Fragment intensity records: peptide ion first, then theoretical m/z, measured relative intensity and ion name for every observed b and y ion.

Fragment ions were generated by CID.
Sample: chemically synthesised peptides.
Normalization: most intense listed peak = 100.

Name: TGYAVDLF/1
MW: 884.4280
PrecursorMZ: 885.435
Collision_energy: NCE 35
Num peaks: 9
322.140 2 b3
393.177 4 b4
492.245 13 b5
493.266 4 y4
564.303 2 y5
607.272 16 b6
720.356 100 b7
727.366 3 y6
784.388 1 y7

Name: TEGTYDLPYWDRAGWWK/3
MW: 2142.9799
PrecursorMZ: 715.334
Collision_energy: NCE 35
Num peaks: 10
231.098 4 b2
389.167 1 b4
667.257 1 b6
682.830 10 y10 2+
739.372 8 y11 2+
796.886 11 y12 2+
878.418 19 y13 2+
928.941 7 y14 2+
957.452 100 y15 2+
1021.973 2 y16 2+

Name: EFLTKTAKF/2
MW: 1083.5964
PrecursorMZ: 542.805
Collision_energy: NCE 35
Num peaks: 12
166.086 14 y1
277.118 43 b2
294.181 14 y2
404.750 43 y7 2+
460.266 71 b8 2+
466.266 29 y4
478.284 57 y8 2+
594.361 43 y5
695.409 100 y6
791.430 14 b7
808.493 86 y7
919.525 29 b8

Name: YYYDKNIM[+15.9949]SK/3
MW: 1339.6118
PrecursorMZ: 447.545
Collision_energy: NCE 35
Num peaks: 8
327.134 10 b2
368.705 3 y6 2+
381.180 2 y3
426.218 7 y7 2+
494.264 1 y4
507.750 100 y8 2+
589.282 22 y9 2+
608.307 2 y5

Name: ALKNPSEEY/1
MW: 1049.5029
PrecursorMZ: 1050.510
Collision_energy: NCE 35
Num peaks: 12
313.223 2 b3
427.266 36 b4
440.166 1 y3
524.319 2 b5
527.198 2 y4
611.351 4 b6
624.251 100 y5
738.294 42 y6
740.394 39 b7
866.389 53 y7
869.436 83 b8
979.473 3 y8

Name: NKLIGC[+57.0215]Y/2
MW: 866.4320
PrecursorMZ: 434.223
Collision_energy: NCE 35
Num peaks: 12
182.081 14 y1
243.145 8 b2
342.112 4 y2
343.686 5 b6 2+
356.229 12 b3
399.133 77 y3
469.313 100 b4
512.217 13 y4
526.335 3 b5
625.301 19 y5
686.365 27 b6
753.396 1 y6

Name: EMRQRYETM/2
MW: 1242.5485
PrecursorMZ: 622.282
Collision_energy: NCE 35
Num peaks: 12
251.106 4 y2
351.179 3 b5 2+
417.191 2 b3
432.711 7 b6 2+
492.240 5 y7 2+
497.232 22 b7 2+
545.250 2 b4
547.756 18 b8 2+
557.760 100 y8 2+
699.313 2 y5
701.351 1 b5
827.372 5 y6

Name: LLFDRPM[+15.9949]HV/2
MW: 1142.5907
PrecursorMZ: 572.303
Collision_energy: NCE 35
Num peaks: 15
227.175 27 b2
255.145 15 y2
328.171 5 y5 2+
374.244 2 b3
459.219 83 y7 2+
489.271 22 b4
513.763 100 b8 2+
515.761 40 y8 2+
645.372 22 b5
655.334 45 y5
770.361 22 y6
889.460 25 b7
917.430 83 y7
1026.519 5 b8
1030.514 2 y8

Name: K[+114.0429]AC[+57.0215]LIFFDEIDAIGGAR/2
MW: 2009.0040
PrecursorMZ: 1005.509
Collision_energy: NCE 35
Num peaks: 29
314.182 3 b2
360.199 12 y4
473.283 6 y5
474.213 5 b3
544.320 19 y6
587.297 11 b4
659.347 15 y7
700.381 38 b5
772.431 8 y8
847.449 20 b6
848.922 4 y15 2+
884.440 1 y16 2+
901.474 16 y9
994.518 7 b7
1016.501 20 y10
1109.545 9 b8
1163.569 37 y11
1238.587 4 b9
1310.638 100 y12
1351.672 8 b10
1423.722 29 y13
1466.698 8 b11
1536.806 11 y14
1537.736 9 b12
1650.820 13 b13
1696.836 14 y15
1707.841 2 b14
1767.873 1 y16
1835.900 2 b16